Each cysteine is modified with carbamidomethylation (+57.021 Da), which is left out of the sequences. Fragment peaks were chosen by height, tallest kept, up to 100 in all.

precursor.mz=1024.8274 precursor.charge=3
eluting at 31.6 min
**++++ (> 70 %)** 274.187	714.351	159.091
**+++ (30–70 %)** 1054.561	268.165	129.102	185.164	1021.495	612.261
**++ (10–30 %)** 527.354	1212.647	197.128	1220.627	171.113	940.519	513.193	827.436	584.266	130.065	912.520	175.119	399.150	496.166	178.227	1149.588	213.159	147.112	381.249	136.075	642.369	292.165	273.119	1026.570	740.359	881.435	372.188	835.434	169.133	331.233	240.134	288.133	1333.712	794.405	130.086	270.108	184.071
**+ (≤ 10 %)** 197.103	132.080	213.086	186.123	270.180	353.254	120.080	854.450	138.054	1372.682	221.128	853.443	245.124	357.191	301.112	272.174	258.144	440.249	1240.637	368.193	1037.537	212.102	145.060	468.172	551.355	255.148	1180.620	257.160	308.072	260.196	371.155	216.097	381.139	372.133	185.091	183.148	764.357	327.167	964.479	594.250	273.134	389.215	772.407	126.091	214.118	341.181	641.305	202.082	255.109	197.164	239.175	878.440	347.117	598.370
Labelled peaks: imm Y = 136.075, imm W = 159.091, y1 = 175.119, b2-NH3 = 197.103, internal-LGS-H2O = 240.134, internal-GSQ-H2O = 255.109, y2-NH3 = 257.160, internal-LGS = 258.144, internal-GSQ = 273.119, y2 = 274.187, y3-NH3 = 372.188, y3 = 389.215, b7 = 714.351, y6 = 794.405, b8 = 827.436, y7 = 881.435, a9 = 912.520, b9 = 940.519, y9-CH4SO = 1021.495, a10 = 1026.570, b10-NH3 = 1037.537, b10 = 1054.561, y10-CH4SO = 1149.588, a11 = 1212.647, y11-CH4SO = 1220.627, b11 = 1240.637, y12-CH4SO = 1333.712
Best hit: GRLGSQDLLNWCM[Oxidation]QIAKGM[Oxidation]SYLEDVR
Probability: 90%
Modifications: oxidation on M13 and oxidation on M19
Calculated monoisotopic mass: 3071.4627 Da
Share of listed intensity explained: 45%
Bond coverage: 10 of 25
From protein: Receptor tyrosine-protein kinase erbB-2 (ERBB2, P04626)
Location: 815-840

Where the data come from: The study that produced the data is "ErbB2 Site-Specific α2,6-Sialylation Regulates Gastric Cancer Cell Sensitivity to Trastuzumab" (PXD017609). Source organism: Homo sapiens. Experimental condition: material: ErbB2 immunoprecipitate, gel band. The digesting enzyme was trypsin. Setup: Orbitrap Fusion, HCD.